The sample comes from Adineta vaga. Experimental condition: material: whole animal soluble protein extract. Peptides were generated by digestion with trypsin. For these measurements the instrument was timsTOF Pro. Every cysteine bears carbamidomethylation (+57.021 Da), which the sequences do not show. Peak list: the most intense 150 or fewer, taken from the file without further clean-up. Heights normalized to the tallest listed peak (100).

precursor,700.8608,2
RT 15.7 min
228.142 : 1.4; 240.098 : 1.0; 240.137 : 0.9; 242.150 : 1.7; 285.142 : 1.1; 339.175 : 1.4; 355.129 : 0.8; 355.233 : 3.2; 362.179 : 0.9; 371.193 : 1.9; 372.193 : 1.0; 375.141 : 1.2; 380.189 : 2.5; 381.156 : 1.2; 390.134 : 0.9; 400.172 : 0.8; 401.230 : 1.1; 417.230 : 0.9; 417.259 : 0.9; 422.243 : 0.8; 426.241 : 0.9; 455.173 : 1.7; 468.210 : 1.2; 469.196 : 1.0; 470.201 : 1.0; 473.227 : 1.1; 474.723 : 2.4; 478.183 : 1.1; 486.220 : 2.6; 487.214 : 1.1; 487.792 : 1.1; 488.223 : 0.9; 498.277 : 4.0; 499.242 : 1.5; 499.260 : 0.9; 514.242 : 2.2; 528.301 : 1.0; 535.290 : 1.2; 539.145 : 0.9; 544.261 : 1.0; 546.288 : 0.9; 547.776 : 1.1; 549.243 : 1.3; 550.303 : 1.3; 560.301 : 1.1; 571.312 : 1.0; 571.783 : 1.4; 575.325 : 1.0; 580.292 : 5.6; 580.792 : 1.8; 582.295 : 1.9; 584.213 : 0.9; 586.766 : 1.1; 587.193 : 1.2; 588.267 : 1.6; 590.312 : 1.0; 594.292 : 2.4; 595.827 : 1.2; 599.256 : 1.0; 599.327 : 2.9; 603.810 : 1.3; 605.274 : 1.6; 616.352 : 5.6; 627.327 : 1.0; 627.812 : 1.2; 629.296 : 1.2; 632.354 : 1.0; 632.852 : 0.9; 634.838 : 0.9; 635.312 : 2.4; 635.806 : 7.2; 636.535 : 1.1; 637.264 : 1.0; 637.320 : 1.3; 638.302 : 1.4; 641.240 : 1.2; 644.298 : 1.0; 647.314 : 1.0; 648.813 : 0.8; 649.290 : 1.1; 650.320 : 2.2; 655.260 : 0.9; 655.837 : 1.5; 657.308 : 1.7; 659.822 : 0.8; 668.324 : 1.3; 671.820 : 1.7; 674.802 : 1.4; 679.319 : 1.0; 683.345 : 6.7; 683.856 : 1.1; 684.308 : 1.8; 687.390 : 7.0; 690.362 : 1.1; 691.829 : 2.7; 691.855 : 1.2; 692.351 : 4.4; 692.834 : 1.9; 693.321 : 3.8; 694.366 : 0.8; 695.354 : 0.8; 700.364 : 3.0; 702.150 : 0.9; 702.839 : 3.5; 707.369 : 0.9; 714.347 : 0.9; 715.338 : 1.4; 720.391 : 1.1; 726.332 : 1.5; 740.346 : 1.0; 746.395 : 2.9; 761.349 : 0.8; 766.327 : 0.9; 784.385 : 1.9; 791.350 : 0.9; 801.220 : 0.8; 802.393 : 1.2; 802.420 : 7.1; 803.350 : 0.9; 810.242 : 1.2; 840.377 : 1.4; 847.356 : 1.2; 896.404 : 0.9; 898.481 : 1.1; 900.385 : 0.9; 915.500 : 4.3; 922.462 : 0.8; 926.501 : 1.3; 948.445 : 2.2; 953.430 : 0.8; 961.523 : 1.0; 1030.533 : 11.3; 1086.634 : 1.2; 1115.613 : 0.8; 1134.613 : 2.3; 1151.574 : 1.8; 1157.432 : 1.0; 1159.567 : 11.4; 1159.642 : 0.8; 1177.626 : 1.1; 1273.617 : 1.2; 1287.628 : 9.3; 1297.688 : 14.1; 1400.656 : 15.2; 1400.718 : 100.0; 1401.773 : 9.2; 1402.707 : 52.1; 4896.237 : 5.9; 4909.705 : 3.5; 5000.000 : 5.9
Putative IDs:
1. LQEDLDAAQNRK, probability 0.99
Mods: none
Elemental formula: C57H97N19O22
Calculated mass: 1399.7056 Da
Precursor error: +1.1 ppm
Share of listed intensity explained: 42%
Cleavages seen: 9 of 11
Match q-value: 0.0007
Order not fixed by the main ion series: A8-Q9, N10-R11
Fragment ions:
- y3, 417.26
- y5, 616.35
- y6, 687.39
- y7, 802.42
- y8, 915.50
- y9, 1030.53
- y10, 1159.57
- y10++, 580.29
- y11, 1287.63
- b2, 242.15
- b3, 371.19
- b4, 486.22
- b11++, 627.81
- y5-NH3, 599.33
- y8-NH3, 898.48
- y10-NH3++, 571.78
- y11-H2O++, 635.31
- y11-NH3++, 635.81
- b4-H2O, 468.21
- b4-NH3, 469.20
- p-H2O++, 691.86
- p-NH3++, 692.35
- p, 1400.72
- b3 M+1, 372.19
- y10++ M+1, 580.79